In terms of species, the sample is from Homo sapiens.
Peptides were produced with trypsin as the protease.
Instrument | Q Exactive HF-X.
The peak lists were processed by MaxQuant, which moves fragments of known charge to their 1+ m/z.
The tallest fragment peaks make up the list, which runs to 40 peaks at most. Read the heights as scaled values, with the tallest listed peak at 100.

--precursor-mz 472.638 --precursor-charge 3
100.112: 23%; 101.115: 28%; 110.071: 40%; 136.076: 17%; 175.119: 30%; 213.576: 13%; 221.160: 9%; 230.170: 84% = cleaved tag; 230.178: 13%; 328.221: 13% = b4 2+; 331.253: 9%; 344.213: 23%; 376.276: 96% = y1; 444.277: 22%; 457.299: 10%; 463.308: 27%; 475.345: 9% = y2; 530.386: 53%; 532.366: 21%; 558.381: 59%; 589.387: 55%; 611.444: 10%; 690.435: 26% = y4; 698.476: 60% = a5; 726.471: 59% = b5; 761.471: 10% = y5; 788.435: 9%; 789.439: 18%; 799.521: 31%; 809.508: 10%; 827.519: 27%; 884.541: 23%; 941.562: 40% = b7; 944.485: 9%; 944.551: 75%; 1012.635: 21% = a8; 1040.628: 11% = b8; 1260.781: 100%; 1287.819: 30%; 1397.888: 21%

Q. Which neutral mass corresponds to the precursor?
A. That works out to 1414.892 Da: (m/z − 1.00728) × 3.

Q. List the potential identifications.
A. LSPK(+229.16)ASQVK(+229.16)
ID confidence: probable, 95%

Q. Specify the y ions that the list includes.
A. y1, y2, y4 and y5.

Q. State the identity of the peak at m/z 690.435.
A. The m/z 690.435 peak is y4, meaning the last 4 residues (SQVK), charge 1+.

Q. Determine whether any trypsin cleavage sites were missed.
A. 1 missed: after K4.

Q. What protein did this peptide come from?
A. Neuron navigator 2 (NAV2, Q8IVL1), residues 1103 to 1111.